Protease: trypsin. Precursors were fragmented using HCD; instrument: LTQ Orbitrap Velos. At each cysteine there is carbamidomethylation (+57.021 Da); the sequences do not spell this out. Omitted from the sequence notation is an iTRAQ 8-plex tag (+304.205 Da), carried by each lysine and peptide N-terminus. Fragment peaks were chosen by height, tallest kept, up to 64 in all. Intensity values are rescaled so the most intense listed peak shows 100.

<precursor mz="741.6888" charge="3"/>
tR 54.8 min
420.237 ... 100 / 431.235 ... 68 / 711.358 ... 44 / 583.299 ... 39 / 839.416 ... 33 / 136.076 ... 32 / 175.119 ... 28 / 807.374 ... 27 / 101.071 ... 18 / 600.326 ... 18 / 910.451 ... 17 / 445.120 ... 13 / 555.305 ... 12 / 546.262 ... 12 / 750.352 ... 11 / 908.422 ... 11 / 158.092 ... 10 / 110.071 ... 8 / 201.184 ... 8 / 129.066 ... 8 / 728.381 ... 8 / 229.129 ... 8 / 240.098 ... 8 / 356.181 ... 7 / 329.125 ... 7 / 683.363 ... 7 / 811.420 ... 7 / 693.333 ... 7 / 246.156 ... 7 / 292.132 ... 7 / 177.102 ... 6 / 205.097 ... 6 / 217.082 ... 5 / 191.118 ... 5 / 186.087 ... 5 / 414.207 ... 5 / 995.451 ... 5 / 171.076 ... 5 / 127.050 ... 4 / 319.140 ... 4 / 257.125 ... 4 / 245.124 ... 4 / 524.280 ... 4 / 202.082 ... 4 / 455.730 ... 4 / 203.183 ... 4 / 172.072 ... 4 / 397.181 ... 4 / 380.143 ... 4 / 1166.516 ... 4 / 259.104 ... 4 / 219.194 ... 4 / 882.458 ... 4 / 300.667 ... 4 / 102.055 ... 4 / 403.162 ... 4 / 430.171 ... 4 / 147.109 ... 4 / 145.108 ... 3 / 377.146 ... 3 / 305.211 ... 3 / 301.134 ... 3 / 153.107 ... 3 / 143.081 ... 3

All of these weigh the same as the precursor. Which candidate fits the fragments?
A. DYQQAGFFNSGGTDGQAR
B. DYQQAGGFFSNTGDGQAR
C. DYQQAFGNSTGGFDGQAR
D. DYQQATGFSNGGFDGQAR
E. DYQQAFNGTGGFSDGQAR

C: DYQQAFGNSTGGFDGQAR. Matched b and y ions by option: 9 for A, 9 for B, 15 for C, 12 for D and 11 for E.

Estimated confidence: probable
Annotated peaks: Imm-Q = 101.071; Imm-Y = 136.076; y1-NH3 = 158.092; GN internal = 172.072; y1 = 175.119; FG-CO internal = 177.102; GQ internal = 186.087; NS internal = 202.082; FG internal = 205.097; y2-NH3 = 229.129; y2 = 246.156; QQ internal = 257.125; GNS internal = 259.104; YQ internal = 292.132; cleaved tag = 305.211; FGN internal = 319.140; GGFD internal = 377.146; y4-NH3 = 414.207; b1 = 420.237; y4 = 431.235; y5 = 546.262; a2 = 555.305; b2 = 583.299; a3 = 683.363; y6 = 693.333; b3 = 711.358; y7 = 750.352; y8 = 807.374; a4 = 811.420; b4 = 839.416; a5 = 882.458; y9 = 908.422; b5 = 910.451; y10 = 995.451; y12 = 1166.516